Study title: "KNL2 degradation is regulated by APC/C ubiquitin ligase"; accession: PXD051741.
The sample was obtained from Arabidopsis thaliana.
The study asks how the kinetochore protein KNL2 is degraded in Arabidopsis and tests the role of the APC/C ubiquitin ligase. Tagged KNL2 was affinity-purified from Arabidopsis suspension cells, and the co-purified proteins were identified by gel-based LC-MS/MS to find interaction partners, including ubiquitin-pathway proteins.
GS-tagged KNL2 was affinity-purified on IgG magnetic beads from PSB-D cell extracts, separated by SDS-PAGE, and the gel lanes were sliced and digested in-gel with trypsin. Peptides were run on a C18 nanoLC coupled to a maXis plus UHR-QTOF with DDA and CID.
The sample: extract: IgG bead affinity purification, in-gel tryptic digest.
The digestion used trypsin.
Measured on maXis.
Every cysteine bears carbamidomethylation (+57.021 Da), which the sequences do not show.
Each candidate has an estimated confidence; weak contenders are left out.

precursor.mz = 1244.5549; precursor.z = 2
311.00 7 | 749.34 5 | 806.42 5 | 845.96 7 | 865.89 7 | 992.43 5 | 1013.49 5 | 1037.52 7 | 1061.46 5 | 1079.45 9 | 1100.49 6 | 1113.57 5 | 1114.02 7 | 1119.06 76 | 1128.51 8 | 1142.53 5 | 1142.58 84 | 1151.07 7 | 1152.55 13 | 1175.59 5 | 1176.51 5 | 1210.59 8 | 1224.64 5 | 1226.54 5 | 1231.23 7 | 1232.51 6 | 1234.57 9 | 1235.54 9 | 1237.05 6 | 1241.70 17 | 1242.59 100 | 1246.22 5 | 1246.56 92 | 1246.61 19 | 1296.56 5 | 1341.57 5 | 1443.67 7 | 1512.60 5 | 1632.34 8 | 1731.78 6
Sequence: YSSLLLEDDEMLSQDSENQSGK
Est. probability: 0.60
Alternative assignments: other 0.40
Neutral mass: 2487.095 Da
Marked peaks: p-H2O^2 = 1235.54, y10 = 1079.45, y9 = 992.43, y7 = 749.34, b11 = 1296.56, b7 = 806.42